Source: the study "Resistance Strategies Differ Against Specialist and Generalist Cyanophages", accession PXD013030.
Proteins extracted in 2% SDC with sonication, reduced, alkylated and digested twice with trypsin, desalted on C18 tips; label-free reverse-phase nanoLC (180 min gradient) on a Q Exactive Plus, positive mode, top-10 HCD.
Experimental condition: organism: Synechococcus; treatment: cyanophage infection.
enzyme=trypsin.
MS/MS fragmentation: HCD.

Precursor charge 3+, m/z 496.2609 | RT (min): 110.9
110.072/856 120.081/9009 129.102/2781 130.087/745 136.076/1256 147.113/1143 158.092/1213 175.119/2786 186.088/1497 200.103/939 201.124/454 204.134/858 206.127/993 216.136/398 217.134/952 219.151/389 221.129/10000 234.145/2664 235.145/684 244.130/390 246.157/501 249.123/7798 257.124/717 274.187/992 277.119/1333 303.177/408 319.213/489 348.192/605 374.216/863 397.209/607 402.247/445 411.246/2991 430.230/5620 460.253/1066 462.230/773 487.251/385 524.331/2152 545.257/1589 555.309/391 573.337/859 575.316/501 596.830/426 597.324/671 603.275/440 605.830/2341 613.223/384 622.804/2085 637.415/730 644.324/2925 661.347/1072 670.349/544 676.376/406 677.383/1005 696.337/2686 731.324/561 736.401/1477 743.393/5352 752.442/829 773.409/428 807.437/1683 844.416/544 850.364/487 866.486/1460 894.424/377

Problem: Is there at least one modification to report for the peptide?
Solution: Negative.

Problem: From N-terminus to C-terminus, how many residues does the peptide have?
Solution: The peptide is 12 residues long.

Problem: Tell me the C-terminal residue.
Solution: Arginine (R)

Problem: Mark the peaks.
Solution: 175.119 (y1+); 274.187 (y2+); 411.246 (y3+); 206.127 (y3++); 524.331 (y4+); 637.415 (y5+); 319.213 (y5++); 752.442 (y6+); 866.486 (y7+); 555.309 (y9++); 605.830 (y10++); 670.349 (y11++); 277.119 (b2+); 850.364 (b7+); 158.092 (y1-NH3+); 596.830 (y10-H2O++); 597.324 (y10-NH3++); 661.347 (y11-H2O++); 603.275 (b5-H2O+); 249.123 (a2+); 216.136 (int. DK-CO); 244.130 (int. DK); 110.072 (Imm-H); 120.081 (Imm-F)

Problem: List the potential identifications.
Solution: FETDKNDLLHVR (99%)

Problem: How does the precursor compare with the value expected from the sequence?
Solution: The calculated m/z comes out at 496.2598, for an error of +2.2 ppm.